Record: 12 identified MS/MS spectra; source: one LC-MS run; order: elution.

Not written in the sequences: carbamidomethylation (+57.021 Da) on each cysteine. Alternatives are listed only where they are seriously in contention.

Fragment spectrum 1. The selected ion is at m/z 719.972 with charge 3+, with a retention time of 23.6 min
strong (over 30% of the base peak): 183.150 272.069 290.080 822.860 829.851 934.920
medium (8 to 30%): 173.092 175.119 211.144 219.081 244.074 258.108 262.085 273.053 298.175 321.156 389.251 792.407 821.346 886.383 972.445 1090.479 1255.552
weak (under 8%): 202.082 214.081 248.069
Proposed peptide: ECPISCGVCSTDCKDNKK [strong]
Calculated mass: 2156.8959 Da
Residues whose order the peaks leave open: E1-C2, S5-V8, C9-D12, C13-D15, N16-K18
Labelled peaks:
mz,ion
389.251,y3
792.407,y6
1255.552,y10
829.851,y14 2+
886.383,y15 2+
934.920,y16 2+
290.080,b2
821.346,y14-NH3 2+
272.069,b2-H2O
262.085,a2
183.150,int(PI-CO)
211.144,int(PI)
248.069,int(SC)
298.175,int(PIS)

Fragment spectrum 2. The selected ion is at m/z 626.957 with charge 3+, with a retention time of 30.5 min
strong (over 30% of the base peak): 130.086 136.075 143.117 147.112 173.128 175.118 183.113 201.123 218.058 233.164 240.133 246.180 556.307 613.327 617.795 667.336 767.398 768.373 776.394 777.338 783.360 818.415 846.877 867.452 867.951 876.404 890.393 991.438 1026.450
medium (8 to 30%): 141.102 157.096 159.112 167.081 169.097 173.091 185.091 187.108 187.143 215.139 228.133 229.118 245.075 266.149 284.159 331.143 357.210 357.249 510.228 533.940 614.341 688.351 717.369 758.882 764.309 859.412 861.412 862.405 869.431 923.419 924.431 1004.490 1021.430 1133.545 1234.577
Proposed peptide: VSSDEEVEKVSQEEER [strong]
Calculated mass: 1877.8490 Da
From protein: Uncharacterized protein (PANT1444_LOCUS8815, A0A7S0EL18)
Residues: 693-708
Species: Phaeocystis antarctica
Residues whose order the peaks leave open: S3-V7, S11-E15
Labelled peaks:
mz,ion
175.118,y1
777.338,y6
876.404,y7
1004.490,y8
1133.545,y9
846.877,y14 2+
890.393,y15 2+
187.108,b2
169.097,b2-H2O
159.112,a2

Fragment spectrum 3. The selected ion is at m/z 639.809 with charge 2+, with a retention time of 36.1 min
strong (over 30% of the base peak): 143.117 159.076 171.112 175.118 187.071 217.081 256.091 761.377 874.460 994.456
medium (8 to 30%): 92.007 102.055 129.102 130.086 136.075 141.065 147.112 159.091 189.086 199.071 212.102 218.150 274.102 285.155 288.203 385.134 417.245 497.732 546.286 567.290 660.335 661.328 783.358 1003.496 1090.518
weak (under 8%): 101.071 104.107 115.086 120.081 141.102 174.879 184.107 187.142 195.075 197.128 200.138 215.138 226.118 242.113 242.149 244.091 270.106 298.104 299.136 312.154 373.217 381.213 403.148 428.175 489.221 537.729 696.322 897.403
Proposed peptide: AVNPNSEWYAK [very strong]
Calculated mass: 1277.6041 Da
From protein: 4-hydroxy-tetrahydrodipicolinate reductase (PANT1444_LOCUS11339, A0A7S0ER89)
Residues: 113-123
Species: Phaeocystis antarctica
Residues whose order the peaks leave open: A1-V2, S6-E7
Labelled peaks:
mz,ion
147.112,y1
218.150,y2
381.213,y3
567.290,y4
783.358,y6
897.403,y7
994.456,y8
497.732,y8 2+
171.112,b2
285.155,b3
129.102,y1-H2O
130.086,y1-NH3
200.138,y2-H2O
489.221,y8-NH3 2+
143.117,a2
299.136,int(PNS)
428.175,int(PNSE)
102.055,Imm-E
136.075,Imm-Y
159.091,Imm-W

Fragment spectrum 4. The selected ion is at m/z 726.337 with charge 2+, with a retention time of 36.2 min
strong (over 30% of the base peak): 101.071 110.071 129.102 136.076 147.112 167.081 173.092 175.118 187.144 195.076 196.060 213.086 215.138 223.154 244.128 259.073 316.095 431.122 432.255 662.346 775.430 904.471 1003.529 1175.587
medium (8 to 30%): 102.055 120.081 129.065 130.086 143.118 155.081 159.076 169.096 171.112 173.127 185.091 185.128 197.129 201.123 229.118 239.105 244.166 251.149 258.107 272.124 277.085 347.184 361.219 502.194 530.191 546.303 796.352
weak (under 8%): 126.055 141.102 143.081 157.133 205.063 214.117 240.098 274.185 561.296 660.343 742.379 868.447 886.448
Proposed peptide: EM[Oxidation]GDVEITEASVR [very strong]
Calculated mass: 1450.6610 Da
From protein: SEC63 domain-containing protein (PANT1444_LOCUS11892, A0A7S0ES92)
Residues: 40-52
Species: Phaeocystis antarctica
Residues whose order the peaks leave open: E1-M2, G3-D4
Labelled peaks:
mz,ion
175.118,y1
274.185,y2
361.219,y3
432.255,y4
561.296,y5
662.346,y6
775.430,y7
904.471,y8
1003.529,y9
1175.587,y11
277.085,b2
213.086,b2-CH4SO
259.073,b2-H2O
316.095,b3-H2O
431.122,b4-H2O
530.191,b5-H2O
102.055,a1
159.076,int(AS)
187.144,int(IT-CO)
197.129,int(IT-H2O)
201.123,int(VE-CO)
205.063,int(M[Oxidation]G)
215.138,int(IT)
229.118,int(VE)
272.124,int(GDV)

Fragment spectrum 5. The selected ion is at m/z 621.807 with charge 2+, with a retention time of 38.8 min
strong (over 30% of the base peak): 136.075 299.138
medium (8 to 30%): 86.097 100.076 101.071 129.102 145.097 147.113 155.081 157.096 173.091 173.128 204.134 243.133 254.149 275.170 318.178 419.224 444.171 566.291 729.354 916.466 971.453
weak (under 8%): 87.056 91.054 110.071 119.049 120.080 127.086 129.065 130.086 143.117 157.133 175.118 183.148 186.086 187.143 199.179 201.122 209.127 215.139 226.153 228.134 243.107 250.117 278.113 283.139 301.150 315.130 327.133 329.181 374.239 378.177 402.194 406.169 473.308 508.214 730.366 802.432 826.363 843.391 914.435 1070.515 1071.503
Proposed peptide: YYNAEEVVAGK [strong]
Calculated mass: 1241.5928 Da
From protein: Xylose isomerase (PANT1444_LOCUS14238, A0A7S0HNJ9)
Residues: 52-62
Species: Phaeocystis antarctica
Residues whose order the peaks leave open: A4-E6
Labelled peaks:
mz,ion
147.113,y1
204.134,y2
275.170,y3
374.239,y4
473.308,y5
802.432,y8
916.466,y9
327.133,b2
129.102,y1-H2O
130.086,y1-NH3
299.138,a2
228.134,int(VAG)
315.130,int(NAE)
444.171,int(NAEE)
87.056,Imm-N
136.075,Imm-Y

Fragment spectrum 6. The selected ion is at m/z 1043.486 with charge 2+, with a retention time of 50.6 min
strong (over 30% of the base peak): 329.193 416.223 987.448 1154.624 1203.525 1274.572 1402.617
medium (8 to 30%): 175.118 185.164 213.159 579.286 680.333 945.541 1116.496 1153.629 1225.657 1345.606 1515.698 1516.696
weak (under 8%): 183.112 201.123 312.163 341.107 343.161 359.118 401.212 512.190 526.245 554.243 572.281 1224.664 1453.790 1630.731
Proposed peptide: LVEDNLGAASESGYTYSPGR [very strong]
Calculated mass: 2084.9651 Da
From protein: Uncharacterized protein (PANT1444_LOCUS7932, A0A7S0HI29)
Residues: 9-28
Species: Phaeocystis antarctica
Residues whose order the peaks leave open: L1-V2, E3-N5, S12-Y14, P18-G19
Labelled peaks:
mz,ion
175.118,y1
329.193,y3
416.223,y4
579.286,y5
680.333,y6
987.448,y9
1116.496,y10
1203.525,y11
1345.606,y13
1402.617,y14
1515.698,y15
213.159,b2
312.163,y3-NH3
554.243,b5-NH3
185.164,a2
341.107,int(EDN-H2O)
343.161,int(DNL)
359.118,int(EDN)
1516.696,y15 isotope

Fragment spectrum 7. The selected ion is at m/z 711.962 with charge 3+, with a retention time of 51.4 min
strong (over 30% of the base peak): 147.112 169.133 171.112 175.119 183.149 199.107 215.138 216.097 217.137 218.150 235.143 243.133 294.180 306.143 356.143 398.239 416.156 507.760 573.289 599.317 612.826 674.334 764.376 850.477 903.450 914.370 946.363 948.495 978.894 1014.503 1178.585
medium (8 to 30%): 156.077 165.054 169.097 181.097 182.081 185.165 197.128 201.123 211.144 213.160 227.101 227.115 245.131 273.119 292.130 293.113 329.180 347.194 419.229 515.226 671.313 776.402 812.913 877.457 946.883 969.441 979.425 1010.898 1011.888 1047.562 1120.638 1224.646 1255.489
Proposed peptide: IEDDCDRDFFM[Oxidation]TPEEAK [strong]
Calculated mass: 2132.8667 Da
From protein: ATP-dependent Clp protease proteolytic subunit (PANT1444_LOCUS13481, A0A7S0EWF6)
Residues: 225-241
Species: Phaeocystis antarctica
Residues whose order the peaks leave open: D3-M11, P13-E14
Labelled peaks:
mz,ion
147.112,y1
218.150,y2
347.194,y3
573.289,y5
674.334,y6
946.363,y15 2+
1010.898,y16 2+
243.133,b2
201.123,y2-NH3
329.180,y3-H2O
978.894,y16-CH4SO 2+
215.138,a2
356.143,int(PEE)

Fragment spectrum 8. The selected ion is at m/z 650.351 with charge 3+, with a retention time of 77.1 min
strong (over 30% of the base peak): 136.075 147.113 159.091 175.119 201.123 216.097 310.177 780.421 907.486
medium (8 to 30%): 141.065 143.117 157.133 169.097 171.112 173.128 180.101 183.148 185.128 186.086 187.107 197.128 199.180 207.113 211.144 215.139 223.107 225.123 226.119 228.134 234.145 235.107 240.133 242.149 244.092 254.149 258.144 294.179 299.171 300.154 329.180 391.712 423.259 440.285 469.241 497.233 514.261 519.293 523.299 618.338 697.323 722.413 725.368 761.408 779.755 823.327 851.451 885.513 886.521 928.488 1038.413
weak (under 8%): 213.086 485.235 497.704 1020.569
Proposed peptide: ANTNILSSQLGQDAIIYK [very strong]
Calculated mass: 1948.0266 Da
From protein: Uncharacterized protein (PANT1444_LOCUS8085, A0A7S0HFC4)
Residues: 117-134
Species: Phaeocystis antarctica
Residues whose order the peaks leave open: A1-N2, T3-I5, L6-S7, S8-Q9, G11-Q12, D13-I15
Labelled peaks:
mz,ion
147.113,y1
310.177,y2
423.259,y3
722.413,y6
907.486,y8
1020.569,y9
618.338,y11 2+
186.086,b2
514.261,b5
497.233,b5-NH3
299.171,int(QLG)
300.154,int(DAI)
329.180,int(TNI)
136.075,Imm-Y

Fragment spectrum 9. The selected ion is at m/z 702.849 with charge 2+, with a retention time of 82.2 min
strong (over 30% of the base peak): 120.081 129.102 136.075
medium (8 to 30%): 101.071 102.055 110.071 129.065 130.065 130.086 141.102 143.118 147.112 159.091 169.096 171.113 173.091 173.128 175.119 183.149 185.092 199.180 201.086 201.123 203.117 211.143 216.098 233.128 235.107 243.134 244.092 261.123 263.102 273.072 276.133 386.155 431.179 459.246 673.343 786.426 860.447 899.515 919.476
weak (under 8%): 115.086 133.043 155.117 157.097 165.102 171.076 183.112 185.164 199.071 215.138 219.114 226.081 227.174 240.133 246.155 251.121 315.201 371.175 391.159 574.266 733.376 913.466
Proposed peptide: DFNELLVDHFR [very strong]
Calculated mass: 1403.6834 Da
From protein: Heat shock protein 70 (PANT1444_LOCUS20574, A0A7S0NFU7)
Residues: 232-242
Species: Phaeocystis antarctica
Residues whose order the peaks leave open: D1-F2, N3-E4, V7-D8, H9-F10
Labelled peaks:
mz,ion
175.119,y1
459.246,y3
673.343,y5
786.426,y6
899.515,y7
263.102,b2
235.107,a2
391.159,int(FNE)
102.055,Imm-E
110.071,Imm-H
120.081,Imm-F

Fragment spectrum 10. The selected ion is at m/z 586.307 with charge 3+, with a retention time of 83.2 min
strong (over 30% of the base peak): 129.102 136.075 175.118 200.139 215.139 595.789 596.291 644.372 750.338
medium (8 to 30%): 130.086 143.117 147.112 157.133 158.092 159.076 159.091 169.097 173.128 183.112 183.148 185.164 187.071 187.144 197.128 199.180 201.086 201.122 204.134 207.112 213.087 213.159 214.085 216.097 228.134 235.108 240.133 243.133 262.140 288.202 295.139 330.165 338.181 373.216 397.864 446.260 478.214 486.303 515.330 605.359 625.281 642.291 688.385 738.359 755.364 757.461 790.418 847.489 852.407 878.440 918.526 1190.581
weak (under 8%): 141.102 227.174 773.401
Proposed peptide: VLQDEASQELEQVLR [strong]
Calculated mass: 1755.9003 Da
From protein: Band 7 domain-containing protein (PANT1444_LOCUS13006, A0A7S0HPH7)
Residues: 232-246
Species: Phaeocystis antarctica
Residues whose order the peaks leave open: V1-L2, Q3-E9, Q12-V13
Labelled peaks:
mz,ion
175.118,y1
288.202,y2
515.330,y4
644.372,y5
757.461,y6
213.159,b2
158.092,y1-NH3
185.164,a2

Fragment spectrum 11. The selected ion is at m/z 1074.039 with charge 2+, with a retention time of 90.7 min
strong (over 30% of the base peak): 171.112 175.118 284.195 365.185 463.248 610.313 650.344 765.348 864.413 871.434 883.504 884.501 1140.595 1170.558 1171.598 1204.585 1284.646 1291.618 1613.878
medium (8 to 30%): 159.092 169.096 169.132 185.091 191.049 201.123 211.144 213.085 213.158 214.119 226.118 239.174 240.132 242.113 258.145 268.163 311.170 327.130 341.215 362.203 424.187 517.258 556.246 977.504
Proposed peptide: LVNEGHDVIALDNFFTSQK [strong]
Calculated mass: 2146.0695 Da
From protein: NAD-dependent epimerase/dehydratase domain-containing protein (PANT1444_LOCUS9660, A0A7S0EJQ0)
Residues: 42-60
Species: Phaeocystis antarctica
Residues whose order the peaks leave open: L1-V2, N3-D7, A10-D12, N13-F14, S17-K19
Labelled peaks:
mz,ion
362.203,y3
463.248,y4
610.313,y5
871.434,y7
1170.558,y10
213.158,b2
765.348,b7
864.413,b8
977.504,b9
258.145,y2-NH3
284.195,int(VIA)

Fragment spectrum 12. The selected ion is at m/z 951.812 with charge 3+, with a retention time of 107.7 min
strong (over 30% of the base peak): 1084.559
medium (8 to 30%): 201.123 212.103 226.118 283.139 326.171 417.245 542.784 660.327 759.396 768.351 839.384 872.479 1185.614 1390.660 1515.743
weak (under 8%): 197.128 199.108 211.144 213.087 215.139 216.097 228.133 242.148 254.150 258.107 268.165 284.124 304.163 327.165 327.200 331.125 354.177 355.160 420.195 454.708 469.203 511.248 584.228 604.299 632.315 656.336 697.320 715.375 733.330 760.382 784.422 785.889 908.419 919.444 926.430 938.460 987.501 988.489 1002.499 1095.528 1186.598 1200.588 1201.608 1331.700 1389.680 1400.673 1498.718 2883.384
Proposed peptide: SVPNAADDLAASLIDNTTPDLVQDIER [strong]
Calculated mass: 2852.4040 Da
From protein: prolyl aminopeptidase (PANT1444_LOCUS14180, A0A7S0EYC1)
Residues: 46-72
Species: Phaeocystis antarctica
Residues whose order the peaks leave open: S1-I14, D15-T17, Q23-D24, E26-R27
Labelled peaks:
mz,ion
304.163,y2
417.245,y3
660.327,y5
759.396,y6
872.479,y7
987.501,y8
1084.559,y9
542.784,y9 2+
1185.614,y10
1515.743,y13
1498.718,y13-NH3
258.107,int(AAD)
283.139,int(PNA)
326.171,int(PDL)
331.125,int(DNT)
354.177,int(PNAA)
469.203,int(PNAAD)
584.228,int(PNAADD)

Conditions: The origin of the sample is Phaeocystis antarctica. Protease for the digest: trypsin. MS/MS acquired on Q Exactive.